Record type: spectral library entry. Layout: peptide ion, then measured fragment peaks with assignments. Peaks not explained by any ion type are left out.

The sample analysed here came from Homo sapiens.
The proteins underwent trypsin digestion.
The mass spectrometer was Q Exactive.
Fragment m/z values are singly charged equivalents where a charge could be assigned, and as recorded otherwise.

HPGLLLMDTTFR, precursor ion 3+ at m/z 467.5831
155.081 4 int. PG
175.117 20 y1
235.117 36 b2
268.165 9 int. PGL
274.128 10 b3-H2O
381.248 6 int. PGLL
387.211 7 b4-H2O
405.222 20 b4
423.235 10 y3
490.314 9 a5
500.299 12 b5-H2O
518.306 65 b5
524.281 48 y4
613.382 8 b6-H2O
631.388 61 b6
639.310 100 y5
770.344 55 y6
P(correct): 0.99

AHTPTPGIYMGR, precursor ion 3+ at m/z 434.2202
155.081 4 int. PG
158.092 4 y1-NH3
175.118 13 y1
199.108 2 int. TP
209.103 23 b2
215.113 3 y2-NH3
232.139 13 y2
239.111 3 int. HT
263.624 4 y4++
300.154 2 int. TPT
310.150 37 b3
346.153 3 y3-NH3
353.182 2 int. PTPG
363.180 42 y3
490.242 10 b5-H2O
508.255 11 b5
526.243 100 y4
639.329 16 y5
644.313 19 b7-H2O
662.321 18 b7
696.349 39 y6
793.401 29 y7
P(correct): 0.99

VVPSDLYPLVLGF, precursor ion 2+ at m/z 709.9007
166.086 63 y1
171.149 42 a2
199.143 20 b2
223.107 67 y2
282.107 6 int. PSD-H2O
300.118 58 int. PSD
310.211 54 int. PLV
336.191 28 y3
374.209 5 int. LYP
413.204 36 int. PSDL
423.297 16 int. PLVL
473.279 5 int. YPLV
576.266 100 int. PSDLY
611.349 4 b6
645.398 31 y6
673.316 28 int. PSDLYP
774.405 23 b7
808.463 7 y7
984.544 27 b9
1083.608 6 b10
P(correct): 0.99

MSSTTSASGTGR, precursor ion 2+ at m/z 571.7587
175.119 10 y1
191.084 27 a2
201.068 7 b2-H2O
219.079 25 b2
288.100 19 b3-H2O
389.150 7 b4-H2O
390.208 21 y4
477.240 33 y5
548.278 42 y6
635.310 100 y7
736.353 81 y8
837.403 28 y9
924.427 68 y10
1011.466 64 y11
P(correct): 0.99

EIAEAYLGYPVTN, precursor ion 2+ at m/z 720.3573
215.139 62 a2
216.097 5 y2-H2O
217.082 28 y2-NH3
225.122 8 b2-H2O
234.108 100 y2
243.133 100 b2
272.124 19 int. AEA
298.175 41 int. PVT
314.170 5 b3
318.146 4 int. GYP
333.179 5 y3
412.220 14 y4-H2O
413.205 8 y4-NH3
425.203 8 b4-H2O
430.229 87 y4
443.216 5 b4
496.238 8 b5-H2O
593.292 5 y5
632.297 6 y6-H2O
659.303 6 b6-H2O
677.309 16 b6
847.417 17 b8
1010.480 9 b9
P(correct): 0.99

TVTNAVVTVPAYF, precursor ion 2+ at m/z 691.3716
141.102 19 int. PA-CO
166.086 24 y1
169.097 60 int. PA
171.112 3 int. AV
173.128 30 a2
201.123 18 b2
216.098 5 int. TN
235.108 5 int. AY
285.156 7 int. NAV
287.136 9 int. TNA
329.150 82 y2
332.161 46 int. PAY
384.227 7 int. NAVV
386.202 10 int. VTNA
469.242 39 b5-H2O
487.250 22 b5
497.238 100 y4
568.309 27 b6-H2O
569.301 21 b6-NH3
586.323 34 b6
596.311 6 y5
667.377 34 b7-H2O
685.389 7 b7
768.426 46 b8-H2O
786.436 9 b8
867.491 33 b9-H2O
885.508 5 b9
P(correct): 0.99